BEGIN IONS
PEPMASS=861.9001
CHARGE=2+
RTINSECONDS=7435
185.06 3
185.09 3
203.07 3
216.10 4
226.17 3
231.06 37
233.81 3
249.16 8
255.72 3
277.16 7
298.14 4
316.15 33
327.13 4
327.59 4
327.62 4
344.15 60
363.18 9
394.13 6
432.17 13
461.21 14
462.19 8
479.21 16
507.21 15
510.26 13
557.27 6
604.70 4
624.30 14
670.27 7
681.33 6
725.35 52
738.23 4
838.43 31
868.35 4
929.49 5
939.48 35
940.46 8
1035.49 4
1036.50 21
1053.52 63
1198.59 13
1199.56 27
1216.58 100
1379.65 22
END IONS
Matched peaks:
363.18  y3
510.26  y4
624.30  y5
725.35  y6
838.43  y7
939.48  y8
1053.52  y9
1216.58  y10
1379.65  y11
231.06  b2
344.15  b3
507.21  b4
670.27  b5
1036.50  y9-17
1198.59  y10-18
1199.56  y10-17
681.33  y11-18^2
203.07  a2
316.15  a3
479.21  a4
216.10  internal NT
249.16  internal LY-28
277.16  internal LY
327.13  internal YY
Match: N[Deamidated]DLYYNTITNFSEK, very strong
Modified residues: deamidation on N1
Chemical formula: C77H111N17O28
Calculated mass: 1721.7784 Da
Cleavages seen: 10 of 13
Taxon: Homo sapiens
Neutral mass: 1721.786 Da
Stretches of unproven order: N1-D2, S12-K14

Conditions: The sample material stems from Homo sapiens. Recorded for this sample: run type: fraction series; material: cell lysate tryptic digest; method: 2D SCX-RP UHPLC-MS/MS, long gradients; fraction: SCX 5 mM salt step. The sample was digested using trypsin. Tandem mass spectra were obtained by HCD.